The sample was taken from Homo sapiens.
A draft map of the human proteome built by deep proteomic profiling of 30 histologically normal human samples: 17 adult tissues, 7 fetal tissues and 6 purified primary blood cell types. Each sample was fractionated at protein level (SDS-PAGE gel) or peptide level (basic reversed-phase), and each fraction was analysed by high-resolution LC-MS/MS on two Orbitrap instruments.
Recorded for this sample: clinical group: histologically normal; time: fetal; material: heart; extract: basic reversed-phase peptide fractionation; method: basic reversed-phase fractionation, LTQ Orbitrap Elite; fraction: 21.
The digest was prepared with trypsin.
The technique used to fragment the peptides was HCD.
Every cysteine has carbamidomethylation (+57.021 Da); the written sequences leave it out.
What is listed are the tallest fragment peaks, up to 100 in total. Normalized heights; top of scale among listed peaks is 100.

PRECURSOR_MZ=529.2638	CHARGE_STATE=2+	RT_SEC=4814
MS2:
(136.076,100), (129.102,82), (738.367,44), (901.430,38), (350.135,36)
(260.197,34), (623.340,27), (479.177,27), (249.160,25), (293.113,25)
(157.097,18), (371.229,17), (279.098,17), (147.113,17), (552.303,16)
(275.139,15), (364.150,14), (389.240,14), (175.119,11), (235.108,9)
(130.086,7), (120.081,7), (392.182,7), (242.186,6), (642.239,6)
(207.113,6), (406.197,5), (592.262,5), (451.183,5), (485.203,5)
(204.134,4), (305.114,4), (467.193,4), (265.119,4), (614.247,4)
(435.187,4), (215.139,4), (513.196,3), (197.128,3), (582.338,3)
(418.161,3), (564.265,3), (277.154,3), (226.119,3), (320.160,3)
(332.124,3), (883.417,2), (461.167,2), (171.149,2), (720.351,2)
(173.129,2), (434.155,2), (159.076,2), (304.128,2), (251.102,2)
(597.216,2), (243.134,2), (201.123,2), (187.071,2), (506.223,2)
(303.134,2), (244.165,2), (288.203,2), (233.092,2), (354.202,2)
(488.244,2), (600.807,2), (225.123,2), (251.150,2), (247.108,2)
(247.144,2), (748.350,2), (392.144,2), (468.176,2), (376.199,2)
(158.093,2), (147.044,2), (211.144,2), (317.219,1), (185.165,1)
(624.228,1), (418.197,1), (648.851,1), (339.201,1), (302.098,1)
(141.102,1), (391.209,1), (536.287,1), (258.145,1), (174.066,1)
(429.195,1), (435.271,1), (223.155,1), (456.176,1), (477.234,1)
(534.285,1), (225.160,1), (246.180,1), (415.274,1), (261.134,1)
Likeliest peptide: (carb)-LYDAYELK (99%)
Elemental formula: C49H72N10O16 | Matched intensity: 76% | Cleavages seen: 7 of 7 | Protein: Annexin A5 (ANXA5, P08758) | Residues: 90-97 | Measured neutral mass: 1056.513 Da | Residues whose order the peaks leave open: none
Fragment ions:
| m/z | ion |
|---|---|
| 136.08 | imm. Y |
| 129.10 | a1 |
| 738.37 | y6 |
| 901.43 | y7 |
| 350.14 | internal YDA |
| 260.20 | y2 |
| 623.34 | y5 |
| 479.18 | internal DAYE |
| 293.11 | internal YE |
| 157.10 | b1 |
| 371.23 | y3-18 |
| 279.10 | internal YD |
| 147.11 | y1 |
| 552.30 | y4 |
| 364.15 | internal AYE |
| 389.24 | y3 |
| 235.11 | internal AY |
| 130.09 | y1-17 |
| 242.19 | y2-18 |
| 207.11 | internal AY-28 |
| 406.20 | internal YEL |
| 265.12 | internal YE-28 |
| 435.19 | b3 |
| 215.14 | internal EL-28 |
| 513.20 | internal YDAY |
| 320.16 | b2 |
| 883.42 | y7-18 |
| 720.35 | y6-18 |
| 159.08 | internal DA-28 |
| 251.10 | internal YD-28 |
| 243.13 | internal EL |
| 187.07 | internal DA |
| 506.22 | b4 |
| 225.12 | internal EL-18 |
| 477.23 | internal AYEL |